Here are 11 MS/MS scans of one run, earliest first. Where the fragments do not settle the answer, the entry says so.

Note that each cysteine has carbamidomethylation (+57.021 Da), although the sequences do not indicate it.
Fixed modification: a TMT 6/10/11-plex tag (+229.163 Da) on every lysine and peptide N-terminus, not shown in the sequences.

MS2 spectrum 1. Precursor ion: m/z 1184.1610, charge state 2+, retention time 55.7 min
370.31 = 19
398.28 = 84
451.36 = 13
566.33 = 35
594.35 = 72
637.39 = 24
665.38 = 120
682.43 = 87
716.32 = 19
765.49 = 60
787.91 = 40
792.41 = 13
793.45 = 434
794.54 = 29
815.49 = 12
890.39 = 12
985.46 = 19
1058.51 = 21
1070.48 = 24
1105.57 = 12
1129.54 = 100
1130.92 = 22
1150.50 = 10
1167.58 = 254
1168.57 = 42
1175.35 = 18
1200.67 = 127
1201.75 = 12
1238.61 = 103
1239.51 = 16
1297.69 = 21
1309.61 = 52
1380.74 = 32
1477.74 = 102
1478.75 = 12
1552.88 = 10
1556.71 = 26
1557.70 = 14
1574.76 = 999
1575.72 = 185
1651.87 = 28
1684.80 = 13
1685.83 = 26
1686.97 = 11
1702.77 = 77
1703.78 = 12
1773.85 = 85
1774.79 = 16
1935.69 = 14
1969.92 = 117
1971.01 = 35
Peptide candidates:
1) PAPVAQPPAAAPPSAVGSSAAAPR, probability 99%
Identified fragments:
y18	1574.76
b6	793.45
y13	1167.58
y18 iso1	1575.72
b11	1200.67
b5	665.38
y22	1969.92
y14	1238.61
y17	1477.74
b10	1129.54
y20	1773.85
b2	398.28
y19	1702.77
b4	594.35
a6	765.49
y15	1309.61
y13 iso1	1168.57
y18++	787.91
y22 iso1	1971.01
a4	566.33
y16	1380.74
b6 iso1	794.54
b16	1651.87
y19-NH3	1685.83
y18-H2O	1556.71
a5	637.39
y12	1070.48
b9	1058.51
b12	1297.69
y8	716.32
y20 iso1	1774.79
y14 iso1	1239.51
y19-H2O	1684.80
y9	815.49
b11 iso1	1201.75
y19 iso1	1703.78
y17 iso1	1478.75
y19-NH3 iso1	1686.97
b15	1552.88

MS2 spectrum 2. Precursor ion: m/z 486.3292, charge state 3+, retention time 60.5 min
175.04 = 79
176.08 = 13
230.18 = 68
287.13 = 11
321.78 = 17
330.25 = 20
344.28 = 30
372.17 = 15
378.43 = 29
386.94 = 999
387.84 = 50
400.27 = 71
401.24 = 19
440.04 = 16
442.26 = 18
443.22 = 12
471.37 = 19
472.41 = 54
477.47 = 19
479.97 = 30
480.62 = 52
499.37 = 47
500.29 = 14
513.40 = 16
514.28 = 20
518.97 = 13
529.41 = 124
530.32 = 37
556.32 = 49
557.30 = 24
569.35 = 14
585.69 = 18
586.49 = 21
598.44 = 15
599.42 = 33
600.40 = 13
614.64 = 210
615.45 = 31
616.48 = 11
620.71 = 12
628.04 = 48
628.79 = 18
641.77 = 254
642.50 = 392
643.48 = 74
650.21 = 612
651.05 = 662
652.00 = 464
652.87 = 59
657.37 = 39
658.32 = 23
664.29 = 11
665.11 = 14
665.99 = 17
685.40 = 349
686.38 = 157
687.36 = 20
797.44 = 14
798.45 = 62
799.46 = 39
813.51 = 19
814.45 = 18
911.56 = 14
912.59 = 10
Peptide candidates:
1) GLVGEIIKR(+14.02), probability 65%
Identified fragments:
y4++	386.94
b5	685.40
b5 iso1	686.38
y7++ or y2-NH3	529.41
b2	400.27
b6	798.45
b4	556.32
b3	499.37
b6 iso1	799.46
y6++	479.97
b4 iso1	557.30
y3++	330.25
b2 iso1	401.24
b3 iso1	500.29

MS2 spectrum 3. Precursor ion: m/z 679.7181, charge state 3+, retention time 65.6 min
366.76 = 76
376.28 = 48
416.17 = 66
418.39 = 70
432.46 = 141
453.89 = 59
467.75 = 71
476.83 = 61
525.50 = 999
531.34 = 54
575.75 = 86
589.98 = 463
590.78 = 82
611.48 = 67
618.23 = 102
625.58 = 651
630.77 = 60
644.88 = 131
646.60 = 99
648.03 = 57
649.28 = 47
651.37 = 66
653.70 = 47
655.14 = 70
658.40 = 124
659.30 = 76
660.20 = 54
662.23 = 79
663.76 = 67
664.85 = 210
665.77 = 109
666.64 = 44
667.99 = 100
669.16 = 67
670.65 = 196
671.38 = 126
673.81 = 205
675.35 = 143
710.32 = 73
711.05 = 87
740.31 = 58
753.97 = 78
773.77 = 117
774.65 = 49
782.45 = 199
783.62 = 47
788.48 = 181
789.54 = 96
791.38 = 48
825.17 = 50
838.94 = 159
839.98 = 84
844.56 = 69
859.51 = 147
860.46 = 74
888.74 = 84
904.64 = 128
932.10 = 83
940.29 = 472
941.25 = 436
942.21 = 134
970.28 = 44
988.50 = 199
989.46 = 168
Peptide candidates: unidentified

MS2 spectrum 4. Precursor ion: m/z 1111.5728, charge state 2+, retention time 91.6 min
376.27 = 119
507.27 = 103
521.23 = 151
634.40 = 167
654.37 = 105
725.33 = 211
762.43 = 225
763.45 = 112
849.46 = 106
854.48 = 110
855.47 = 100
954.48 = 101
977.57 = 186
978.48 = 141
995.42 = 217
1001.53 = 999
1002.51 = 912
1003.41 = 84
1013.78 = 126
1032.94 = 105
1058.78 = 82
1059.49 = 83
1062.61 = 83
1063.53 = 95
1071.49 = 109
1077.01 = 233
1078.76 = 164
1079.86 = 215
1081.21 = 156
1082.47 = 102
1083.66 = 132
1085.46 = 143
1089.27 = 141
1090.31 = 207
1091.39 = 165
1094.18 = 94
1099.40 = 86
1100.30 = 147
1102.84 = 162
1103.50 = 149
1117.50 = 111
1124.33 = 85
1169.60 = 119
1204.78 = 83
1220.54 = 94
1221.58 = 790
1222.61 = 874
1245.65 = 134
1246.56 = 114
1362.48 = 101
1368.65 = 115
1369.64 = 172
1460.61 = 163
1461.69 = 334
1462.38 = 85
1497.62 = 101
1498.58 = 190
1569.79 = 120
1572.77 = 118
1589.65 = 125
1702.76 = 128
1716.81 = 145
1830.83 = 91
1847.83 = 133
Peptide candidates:
1) YQLQSQEN(+0.98)FEAFMK, probability 99%
Identified fragments:
y6	1001.53
b8	1221.58
b4	762.43
y4	725.33
b6	977.57
b3	634.40
y10	1460.61
p-H2O++	1102.84
b2	521.23
b6 iso1	978.48
y8	1245.65
y1	376.27
b9	1368.65
y8 iso1	1246.56
b4 iso1	763.45
y5	854.48
b5	849.46
y3	654.37
y2	507.27
b10	1497.62

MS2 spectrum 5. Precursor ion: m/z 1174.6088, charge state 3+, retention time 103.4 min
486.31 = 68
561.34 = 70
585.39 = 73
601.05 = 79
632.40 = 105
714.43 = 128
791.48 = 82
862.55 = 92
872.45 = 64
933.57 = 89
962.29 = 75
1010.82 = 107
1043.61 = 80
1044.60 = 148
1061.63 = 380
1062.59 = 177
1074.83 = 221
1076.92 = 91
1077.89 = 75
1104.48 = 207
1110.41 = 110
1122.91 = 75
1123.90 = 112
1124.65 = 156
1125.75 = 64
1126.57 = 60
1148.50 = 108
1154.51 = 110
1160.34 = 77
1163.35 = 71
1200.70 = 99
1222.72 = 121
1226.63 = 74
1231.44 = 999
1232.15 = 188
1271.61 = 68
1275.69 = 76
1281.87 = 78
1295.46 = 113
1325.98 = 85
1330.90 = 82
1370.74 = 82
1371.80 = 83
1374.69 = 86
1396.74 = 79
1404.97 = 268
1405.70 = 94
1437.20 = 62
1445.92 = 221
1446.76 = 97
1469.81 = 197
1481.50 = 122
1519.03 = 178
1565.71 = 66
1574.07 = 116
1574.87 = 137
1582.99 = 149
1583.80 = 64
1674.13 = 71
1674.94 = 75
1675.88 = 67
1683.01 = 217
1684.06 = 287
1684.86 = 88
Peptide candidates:
1) QQVEGTAQEAVSAAGAAAQQVVDQATEAGQK with a sodium ion in place of a proton (+21.982 Da); the site is not settled, probability 90%
Identified fragments:
b23++	1231.44
y8	1061.63
y27++	1404.97
b27++	1445.92
y29++	1519.03
y8 iso1	1062.59
y30++	1582.99
y8-NH3	1044.60
b4	714.43
b28++	1481.50
b30++ or y30-H2O++	1574.07
b24++	1295.46
y4	632.40
b9	1200.70
y6	862.55
y20++	1076.92
y7 or y16++	933.57
y25++	1325.98
b11 iso1	1371.80
b25++	1330.90
b11	1370.74
y11	1396.74
y17++	962.29
b3	585.39
y3	561.34
b10	1271.61
b6	872.45

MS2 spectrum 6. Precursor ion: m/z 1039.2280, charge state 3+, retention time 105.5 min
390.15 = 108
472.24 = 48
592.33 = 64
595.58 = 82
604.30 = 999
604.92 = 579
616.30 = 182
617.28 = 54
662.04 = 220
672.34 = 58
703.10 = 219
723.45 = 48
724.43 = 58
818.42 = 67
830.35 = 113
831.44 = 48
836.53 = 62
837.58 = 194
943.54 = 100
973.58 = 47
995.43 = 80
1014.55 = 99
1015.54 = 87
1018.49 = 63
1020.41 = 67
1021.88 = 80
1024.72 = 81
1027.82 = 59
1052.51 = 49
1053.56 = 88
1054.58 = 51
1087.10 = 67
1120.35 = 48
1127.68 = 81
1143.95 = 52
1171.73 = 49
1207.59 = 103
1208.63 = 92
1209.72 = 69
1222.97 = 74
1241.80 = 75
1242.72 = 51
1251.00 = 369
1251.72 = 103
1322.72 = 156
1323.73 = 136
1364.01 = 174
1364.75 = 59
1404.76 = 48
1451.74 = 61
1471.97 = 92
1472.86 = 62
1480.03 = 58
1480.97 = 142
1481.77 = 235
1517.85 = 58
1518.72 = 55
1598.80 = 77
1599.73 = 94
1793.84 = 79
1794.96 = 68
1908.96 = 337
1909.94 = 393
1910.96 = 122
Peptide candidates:
1) GGNTLTGLALNYIFEN(+0.98)SFKPEAGSR, probability 98%
Identified fragments:
y9++	604.30
b16 iso1	1909.94
b19++	1251.00
b16	1908.96
y10++	662.04
b12++	703.10
y6	616.30
b21++	1364.01
y10	1322.72
y10 iso1	1323.73
b7	830.35
y4	390.15
y9	1207.59
b8	943.54
b9	1014.55
y12 iso1	1599.73
y9 iso1	1208.63
b10	1127.68
y15++	995.43
b15	1793.84
y12	1598.80
b15 iso1	1794.96
y17++	1087.10
y11	1451.74
b5	672.34
b13	1517.85
b13 iso1	1518.72
y6 iso1	617.28
b12	1404.76
b8++	472.24
b7 iso1	831.44
y7	973.58

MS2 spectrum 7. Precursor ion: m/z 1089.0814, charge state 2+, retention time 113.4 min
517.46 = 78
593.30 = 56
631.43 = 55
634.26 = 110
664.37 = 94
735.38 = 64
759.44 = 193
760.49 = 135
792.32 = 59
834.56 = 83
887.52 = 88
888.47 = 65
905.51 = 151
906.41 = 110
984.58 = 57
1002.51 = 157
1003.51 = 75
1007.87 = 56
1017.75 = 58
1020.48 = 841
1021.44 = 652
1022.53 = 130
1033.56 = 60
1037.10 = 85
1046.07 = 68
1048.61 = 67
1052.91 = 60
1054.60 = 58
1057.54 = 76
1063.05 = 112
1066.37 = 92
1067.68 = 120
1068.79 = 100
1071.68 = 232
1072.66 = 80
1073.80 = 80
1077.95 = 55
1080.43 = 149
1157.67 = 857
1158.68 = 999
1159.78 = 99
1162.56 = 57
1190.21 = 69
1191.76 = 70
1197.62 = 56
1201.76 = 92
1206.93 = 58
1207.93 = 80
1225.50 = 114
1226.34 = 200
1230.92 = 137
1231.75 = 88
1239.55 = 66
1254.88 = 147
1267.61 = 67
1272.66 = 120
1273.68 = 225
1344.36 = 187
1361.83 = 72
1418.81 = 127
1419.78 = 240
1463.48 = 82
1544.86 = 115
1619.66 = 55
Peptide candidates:
1) SMGEGTIN(+0.98)GLLDELLQTR, probability 85%
Identified fragments:
y10	1157.67
b8	1020.48
b8 iso1	1021.44
y6	759.44
b8-H2O	1002.51
b7	905.51
b12	1418.81
y11	1272.66
b4	634.26
b7 iso1	906.41
b7-H2O	887.52
y4	517.46
b6	792.32
a10	1162.56

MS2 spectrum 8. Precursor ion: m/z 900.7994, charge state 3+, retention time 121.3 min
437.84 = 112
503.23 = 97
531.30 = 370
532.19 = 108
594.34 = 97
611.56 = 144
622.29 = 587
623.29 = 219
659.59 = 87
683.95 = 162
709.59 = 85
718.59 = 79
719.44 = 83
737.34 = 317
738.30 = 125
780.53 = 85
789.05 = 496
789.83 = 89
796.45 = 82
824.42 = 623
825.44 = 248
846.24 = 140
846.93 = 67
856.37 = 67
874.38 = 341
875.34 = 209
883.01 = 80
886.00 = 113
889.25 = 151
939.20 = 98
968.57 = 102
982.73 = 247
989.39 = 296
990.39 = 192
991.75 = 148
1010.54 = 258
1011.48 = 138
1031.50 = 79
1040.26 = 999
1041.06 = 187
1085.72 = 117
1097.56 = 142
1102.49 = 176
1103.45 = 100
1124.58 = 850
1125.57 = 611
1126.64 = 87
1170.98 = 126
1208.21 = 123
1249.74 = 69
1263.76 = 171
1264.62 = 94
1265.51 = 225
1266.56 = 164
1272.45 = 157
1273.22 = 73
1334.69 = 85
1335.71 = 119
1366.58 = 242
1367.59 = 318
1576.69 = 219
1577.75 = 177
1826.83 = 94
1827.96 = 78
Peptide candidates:
1) GPFPPVWNPITYLDHN(+0.98)NFWR, probability 90%
2) GPFPPVWNPITYLDHNN(+0.98)FWR, probability 5%
Too few site-determining ions to place the modification firmly.
Identified fragments under the best match:
b16++	1040.26
b8	1124.58
b6	824.42
b8 iso1	1125.57
y4	622.29
y12++	789.05
b3	531.30
y6	874.38
y5	737.34
y7	989.39
b7	1010.54
b6 iso1	825.44
b15++	982.73
y10	1366.58
y9	1265.51
y12	1576.69
y4 iso1	623.29
y6 iso1	875.34
y7 iso1	990.39
y12 iso1	1577.75
y8	1102.49
b19++	1263.76
y9 iso1	1266.56
y10++	683.95
y13++	846.24
b7 iso1	1011.48
b18++	1170.98
y5 iso1	738.30
y17++	1085.72
y6++	437.84
b3 iso1	532.19
y8 iso1	1103.45
y14++	939.20
a3	503.23
b14	1826.83
b11-H2O++	709.59
b10	1334.69
a6	796.45
b11++	718.59
b14 iso1	1827.96

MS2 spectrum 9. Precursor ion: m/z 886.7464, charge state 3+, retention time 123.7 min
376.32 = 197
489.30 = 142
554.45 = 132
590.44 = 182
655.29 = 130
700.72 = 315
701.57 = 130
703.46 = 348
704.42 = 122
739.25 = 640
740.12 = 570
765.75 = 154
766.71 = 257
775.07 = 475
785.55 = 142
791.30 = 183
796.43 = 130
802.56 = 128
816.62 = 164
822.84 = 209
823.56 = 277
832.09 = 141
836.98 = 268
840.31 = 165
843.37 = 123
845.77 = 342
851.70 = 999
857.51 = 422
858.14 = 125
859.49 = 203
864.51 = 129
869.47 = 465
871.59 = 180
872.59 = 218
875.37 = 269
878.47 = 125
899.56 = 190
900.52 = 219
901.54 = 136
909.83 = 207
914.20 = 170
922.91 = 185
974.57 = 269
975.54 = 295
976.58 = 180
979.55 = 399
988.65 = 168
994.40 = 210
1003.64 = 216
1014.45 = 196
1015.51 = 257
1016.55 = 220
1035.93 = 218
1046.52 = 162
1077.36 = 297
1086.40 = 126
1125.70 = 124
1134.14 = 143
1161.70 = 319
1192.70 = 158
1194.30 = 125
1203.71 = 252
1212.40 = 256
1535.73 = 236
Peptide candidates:
1) VYIN(+0.98)YYDMNAANVGWNN(+0.98)STFA, probability 25%
2) VYIN(+0.98)YYDMNAANVGWN(+0.98)NSTFA, probability 25%
Too few site-determining ions to place the modification firmly.
Identified fragments under the best match:
b10++	739.25
b11++	775.07
b4-NH3	703.46
b13-H2O++	872.59
b12-H2O++	822.84
b14++	909.83
y7	840.31
b6	1046.52
b12++	832.09
b4-NH3 iso1	704.42

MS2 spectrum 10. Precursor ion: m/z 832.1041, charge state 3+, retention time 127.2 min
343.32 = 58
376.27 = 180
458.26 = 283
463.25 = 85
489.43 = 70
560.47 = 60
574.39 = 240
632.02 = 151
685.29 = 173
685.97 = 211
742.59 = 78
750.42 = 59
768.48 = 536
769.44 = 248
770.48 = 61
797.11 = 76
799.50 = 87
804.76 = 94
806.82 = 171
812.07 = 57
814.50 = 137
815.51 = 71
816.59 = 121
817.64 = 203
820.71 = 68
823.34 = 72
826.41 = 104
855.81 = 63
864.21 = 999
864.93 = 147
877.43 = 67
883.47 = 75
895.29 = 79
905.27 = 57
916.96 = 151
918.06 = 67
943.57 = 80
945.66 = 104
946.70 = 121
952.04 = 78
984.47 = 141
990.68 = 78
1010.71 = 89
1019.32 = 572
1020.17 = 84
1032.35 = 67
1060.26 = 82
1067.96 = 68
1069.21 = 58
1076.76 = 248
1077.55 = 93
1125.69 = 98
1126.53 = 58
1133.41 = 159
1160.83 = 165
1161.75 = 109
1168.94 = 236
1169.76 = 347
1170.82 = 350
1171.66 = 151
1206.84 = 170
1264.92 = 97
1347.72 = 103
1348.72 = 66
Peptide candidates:
1) LDFTGNLIEDIEDGTFSK with a sodium ion in place of a proton (+21.982 Da) (unlocalised), probability 90%
Identified fragments:
b13++	864.21
y16++	1019.32
y5	768.48
b2	458.26
y17++	1076.76
y5 iso1	769.44
y8++	574.39
y1	376.27
y9++	632.02
y15++	945.66
p-H2O+++	826.41
b10	1347.72
y2	463.25
b17++	1060.26
y14++	895.29
b7	990.68
b14-H2O++	883.47
b6	877.43
b10 iso1	1348.72
y5-H2O	750.42
b1	343.32
y6	905.27

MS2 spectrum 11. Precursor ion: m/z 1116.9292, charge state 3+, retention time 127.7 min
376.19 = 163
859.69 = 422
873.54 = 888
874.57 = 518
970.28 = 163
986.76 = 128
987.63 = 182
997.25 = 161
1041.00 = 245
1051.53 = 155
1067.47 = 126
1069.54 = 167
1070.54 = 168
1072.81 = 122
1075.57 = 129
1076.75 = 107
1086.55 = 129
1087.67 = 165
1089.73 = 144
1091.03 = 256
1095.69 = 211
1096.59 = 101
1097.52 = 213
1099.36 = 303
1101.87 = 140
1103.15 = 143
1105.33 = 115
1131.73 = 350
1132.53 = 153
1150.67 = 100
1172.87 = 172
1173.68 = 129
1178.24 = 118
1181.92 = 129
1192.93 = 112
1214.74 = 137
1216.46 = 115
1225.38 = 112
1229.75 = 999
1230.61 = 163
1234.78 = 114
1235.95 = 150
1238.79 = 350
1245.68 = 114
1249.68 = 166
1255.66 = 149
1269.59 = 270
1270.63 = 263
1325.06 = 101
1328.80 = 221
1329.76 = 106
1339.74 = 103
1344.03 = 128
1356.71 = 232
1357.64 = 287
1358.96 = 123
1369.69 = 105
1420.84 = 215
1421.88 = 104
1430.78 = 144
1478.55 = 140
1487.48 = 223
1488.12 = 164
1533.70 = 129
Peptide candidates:
1) FVVEDYDATSPNDFVGQ(+0.98)FTLPLSSLK, probability 50%
2) FVVEDYDATSPN(+0.98)DFVGQFTLPLSSLK, probability 30%
Too few site-determining ions to place the modification firmly.
Identified fragments under the best match:
b20-H2O++	1229.75
y6	873.54
y6 iso1	874.57
b18++	1131.73
b20++	1238.79
b9	1269.59
b9 iso1	1270.63
y18++	1091.03
y17++	1041.00
b10	1356.71
b25++	1487.48
y11	1420.84
b7	1097.52
a7	1069.54
y8	1087.67
y1	376.19
y16++	997.25
b24++	1430.78
y7	986.76
y9	1234.78
y11 iso1	1421.88

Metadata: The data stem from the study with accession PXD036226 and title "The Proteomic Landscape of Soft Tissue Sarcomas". The biological source of the sample is Homo sapiens. Conditions of this sample: material: formalin-fixed paraffin-embedded tumour tissue; clinical group: soft tissue sarcoma; mixed: 10 sarcoma patient samples plus pooled reference; fraction: high-pH fraction 04. Peptides were produced with trypsin as the protease. Measured on Orbitrap Fusion Lumos (CID). Fragments were measured at unit resolution, so match them within 0.5 m/z.